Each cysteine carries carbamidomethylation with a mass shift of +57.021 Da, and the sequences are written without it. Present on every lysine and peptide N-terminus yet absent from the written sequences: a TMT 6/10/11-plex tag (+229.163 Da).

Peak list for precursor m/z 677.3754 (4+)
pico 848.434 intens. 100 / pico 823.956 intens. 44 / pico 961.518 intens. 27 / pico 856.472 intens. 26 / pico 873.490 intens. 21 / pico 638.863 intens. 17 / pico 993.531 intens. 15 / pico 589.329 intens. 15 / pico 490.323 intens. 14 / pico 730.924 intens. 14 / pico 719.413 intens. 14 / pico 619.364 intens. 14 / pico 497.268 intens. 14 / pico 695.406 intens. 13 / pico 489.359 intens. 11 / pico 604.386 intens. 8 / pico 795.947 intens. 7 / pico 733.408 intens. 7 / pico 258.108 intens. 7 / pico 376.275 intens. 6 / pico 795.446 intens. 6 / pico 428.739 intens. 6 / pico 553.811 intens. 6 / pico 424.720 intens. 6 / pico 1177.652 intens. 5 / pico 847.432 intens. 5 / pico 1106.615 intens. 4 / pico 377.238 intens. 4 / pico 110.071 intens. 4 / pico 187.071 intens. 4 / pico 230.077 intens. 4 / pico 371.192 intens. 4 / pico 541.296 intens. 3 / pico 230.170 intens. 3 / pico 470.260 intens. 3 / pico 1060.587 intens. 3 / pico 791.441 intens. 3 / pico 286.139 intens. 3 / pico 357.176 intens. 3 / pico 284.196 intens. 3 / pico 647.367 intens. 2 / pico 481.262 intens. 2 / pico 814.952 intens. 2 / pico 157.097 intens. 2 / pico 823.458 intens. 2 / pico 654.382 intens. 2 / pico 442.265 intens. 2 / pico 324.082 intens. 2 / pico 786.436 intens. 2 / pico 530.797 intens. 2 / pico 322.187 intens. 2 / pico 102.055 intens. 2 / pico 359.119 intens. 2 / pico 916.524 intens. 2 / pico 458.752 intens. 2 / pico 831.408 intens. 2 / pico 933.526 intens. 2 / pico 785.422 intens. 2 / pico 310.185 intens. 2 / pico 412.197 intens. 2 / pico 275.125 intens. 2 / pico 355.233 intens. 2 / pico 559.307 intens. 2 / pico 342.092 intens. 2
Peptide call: FIENDIVGEALVALHHDDLK [0.99]
Modified residues: only the fixed ones
Molecular formula: C117[13C]8H198N28[15N]2O36
Theoretical neutral mass: 2705.4794 Da
Explained intensity: 91%
Backbone bonds with an ion: 19 of 19
Taxon: Chaetomium thermophilum
Neutral mass: 2705.472 Da
Marked peaks:
102.055 imm(E)
110.071 imm(H)
157.097 internal VG
187.071 internal GE
230.077 internal ND
230.170 whole tag
258.108 internal GEA
275.125 internal HH
284.196 internal ALV
286.139 internal VGE
322.187 internal ALH
355.233 internal ALVA
357.176 internal IEN
359.119 internal END
371.192 internal GEAL
376.275 y1
377.238 b1
428.739 y5 2+
489.359 y2
490.323 b2
497.268 y6 2+
553.811 y7 2+
589.329 y8 2+
604.386 y3
619.364 b3
638.863 y9 2+
695.406 y10 2+
719.413 y4
730.924 y11 2+
733.408 b4
786.436 y12-H2O 2+
795.446 y12 2+
795.947 y12 2+ isotope
814.952 y13-H2O 2+
823.956 y13 2+
831.408 b5-NH3
848.434 b5
856.472 y5
873.490 y14 2+
933.526 a6
961.518 b6
993.531 y6
1060.587 b7
1106.615 y7
1177.652 y8

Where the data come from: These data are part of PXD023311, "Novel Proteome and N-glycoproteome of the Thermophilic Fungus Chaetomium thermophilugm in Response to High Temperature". Sample from Thermochaetoides thermophila. Recorded for this sample: strain: CGMCC 3.17990; material: mycelium; medium: CCM medium; time: 3 days growth; temperature: 30, 50 and 55 °C mixed in one TMT set; fraction: 16. The proteins underwent trypsin digestion. Spectra from Q Exactive Plus, fragmentation method HCD.